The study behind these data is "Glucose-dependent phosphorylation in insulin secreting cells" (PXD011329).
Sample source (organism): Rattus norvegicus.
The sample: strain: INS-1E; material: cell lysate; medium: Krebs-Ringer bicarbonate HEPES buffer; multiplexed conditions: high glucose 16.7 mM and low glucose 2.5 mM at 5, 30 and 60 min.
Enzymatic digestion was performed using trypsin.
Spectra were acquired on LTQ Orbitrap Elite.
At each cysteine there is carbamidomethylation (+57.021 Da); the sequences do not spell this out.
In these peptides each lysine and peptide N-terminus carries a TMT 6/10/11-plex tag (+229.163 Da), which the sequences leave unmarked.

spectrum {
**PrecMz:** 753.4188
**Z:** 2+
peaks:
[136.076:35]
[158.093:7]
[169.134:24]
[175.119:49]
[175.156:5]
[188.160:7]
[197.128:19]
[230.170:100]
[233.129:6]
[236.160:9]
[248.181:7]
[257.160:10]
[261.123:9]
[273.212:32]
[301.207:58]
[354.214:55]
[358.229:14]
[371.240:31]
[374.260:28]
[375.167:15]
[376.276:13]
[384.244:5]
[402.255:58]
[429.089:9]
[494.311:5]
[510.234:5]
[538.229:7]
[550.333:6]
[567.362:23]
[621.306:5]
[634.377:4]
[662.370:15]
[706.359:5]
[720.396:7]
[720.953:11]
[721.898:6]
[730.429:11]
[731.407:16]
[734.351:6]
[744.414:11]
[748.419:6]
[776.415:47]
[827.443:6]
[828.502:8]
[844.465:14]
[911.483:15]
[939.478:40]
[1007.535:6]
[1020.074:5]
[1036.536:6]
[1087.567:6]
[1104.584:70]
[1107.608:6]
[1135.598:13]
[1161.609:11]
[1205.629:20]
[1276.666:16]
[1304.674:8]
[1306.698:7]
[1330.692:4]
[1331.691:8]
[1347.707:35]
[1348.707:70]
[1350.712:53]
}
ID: ATPYNYPVPVR
Probability correct: 0.99
Mods: only the fixed ones | Theoretical neutral mass: 1504.8241 Da | Cleavages seen: 9 of 10 | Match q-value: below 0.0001
Ions assigned:
* 175.119 = y1
* 371.240 = y3
* 567.362 = y5
* 730.429 = y6
* 844.465 = y7
* 1007.535 = y8
* 1104.584 = y9
* 1205.629 = y10
* 301.207 = b1
* 402.255 = b2
* 662.370 = b4
* 776.415 = b5
* 939.478 = b6
* 1036.536 = b7
* 1135.598 = b8
* 158.093 = y1-NH3
* 257.160 = y2-NH3
* 354.214 = y3-NH3
* 550.333 = y5-NH3
* 827.443 = y7-NH3
* 384.244 = b2-H2O
* 273.212 = a1
* 374.260 = a2
* 634.377 = a4
* 748.419 = a5
* 911.483 = a6
* 1107.608 = a8
* 744.414 = prec-H2O++
* 169.134 = int(PV-CO)
* 197.128 = int(PV)
* 233.129 = int(PY-CO)
* 261.123 = int(PY)
* 375.167 = int(PYN)
* 538.229 = int(PYNY)
* 734.351 = int(PYNYPV)
* 136.076 = imm Y
* 230.170 = intact tag